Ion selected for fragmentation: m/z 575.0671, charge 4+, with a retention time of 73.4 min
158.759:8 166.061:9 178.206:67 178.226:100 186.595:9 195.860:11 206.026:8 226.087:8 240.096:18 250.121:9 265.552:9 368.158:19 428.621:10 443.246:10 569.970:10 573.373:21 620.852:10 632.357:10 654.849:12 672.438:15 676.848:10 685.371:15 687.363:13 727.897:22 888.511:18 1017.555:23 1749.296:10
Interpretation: EQQLGLK[GG]QQIESEVANLKK
Estimated confidence: 0.60
Competing matches: another sequence or form (0.40)
Fragment annotation: 240.096 b2-H2O; 368.158 b3-H2O; 573.373 y5; 620.852 y11-H2O++; 672.438 y6; 685.371 y12-NH3++; 888.511 y8; 1017.555 y9

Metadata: Organism: Homo sapiens. Sample details: strain: HEK293T; material: cells; genotype: mysterin wild type overexpression; extract: K-ε-GG ubiquitin remnant peptide enrichment. Cleavage enzyme: trypsin. MS instrument: Orbitrap Fusion Lumos | fragmentation: HCD.